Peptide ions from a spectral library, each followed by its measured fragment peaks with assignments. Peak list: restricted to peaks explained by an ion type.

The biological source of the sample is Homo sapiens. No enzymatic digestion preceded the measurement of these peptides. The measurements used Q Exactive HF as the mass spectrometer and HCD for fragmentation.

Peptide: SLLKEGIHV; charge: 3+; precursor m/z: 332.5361
72.082 / 22 Imm-V
84.045 / 10 Imm-E-H2O
84.082 / 16 Imm-K-NH3
86.097 / 100 Imm-L/I
110.072 / 23 Imm-H
118.087 / 5 y1
173.129 / 93 a2
201.124 / 9 b2
237.135 / 5 y2-H2O
255.146 / 21 y2
341.699 / 14 y6++
398.241 / 13 y7++
425.253 / 6 y4
437.216 / 5 int(EGIH)
536.284 / 8 y5-H2O
554.296 / 15 y5
682.391 / 9 y6
Match confidence: 99%

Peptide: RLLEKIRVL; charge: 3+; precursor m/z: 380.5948
84.045 / 15 Imm-E-H2O
84.082 / 66 Imm-K-NH3
86.097 / 100 Imm-L/I
102.056 / 49 Imm-E
132.102 / 19 y1
253.167 / 14 b2-NH3
270.193 / 46 b2
306.217 / 14 y5-NH3++
355.283 / 29 a3
374.590 / 17 parent-H2O+++
383.278 / 62 b3
387.273 / 46 y3
455.305 / 13 b7++
484.326 / 24 a4
500.357 / 98 y4
512.321 / 48 b4
628.458 / 25 y5
640.415 / 14 b5
Match confidence: 99%

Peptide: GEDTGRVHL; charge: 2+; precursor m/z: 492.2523
72.082 / 41 Imm-V
74.061 / 6 Imm-T
84.045 / 9 Imm-E-H2O
86.097 / 45 Imm-L/I
88.040 / 5 Imm-D
102.056 / 15 Imm-E
110.072 / 90 Imm-H
132.102 / 13 y1
159.077 / 100 a2
187.072 / 76 b2
189.088 / 7 int(DT-CO)
217.082 / 8 int(DT)
237.135 / 5 int(VH)
251.151 / 5 y2-H2O
269.162 / 24 y2
302.098 / 12 b3
341.705 / 30 y6++
399.218 / 20 y7++
417.697 / 7 b8-H2O++
426.703 / 26 b8++
454.735 / 9 y8-H2O++
463.739 / 5 y8++
483.246 / 8 parent-H2O++
581.354 / 24 y5
616.271 / 15 b6
682.402 / 31 y6
687.346 / 13 a7
715.340 / 16 b7
779.414 / 4 y7-H2O
780.401 / 4 y7-NH3
797.429 / 48 y7
852.398 / 6 b8
Match confidence: 99%

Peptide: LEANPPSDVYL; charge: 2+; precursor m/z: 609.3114
84.045 / 1 Imm-E-H2O
86.097 / 28 Imm-L/I
88.040 / 1 Imm-D
102.056 / 2 Imm-E
132.102 / 18 y1
136.076 / 100 Imm-Y
186.088 / 1 int(AN)
215.140 / 8 a2
243.135 / 12 b2
263.140 / 1 int(VY)
282.146 / 3 int(PPS)
295.166 / 24 y2
297.120 / 1 int(EAN-H2O)
300.120 / 4 int(PSD)
314.172 / 4 b3
315.132 / 2 int(EAN)
397.173 / 27 int(PPSD)
399.189 / 2 int(PSDV)
428.215 / 6 b4
496.242 / 12 int(PPSDV)
508.242 / 3 b5-NH3
525.268 / 1 b5
659.306 / 3 int(PPSDVY)
693.346 / 1 y6
790.404 / 7 y7
824.382 / 5 b8
906.424 / 2 b9-NH3
923.451 / 9 b9
Match confidence: 99%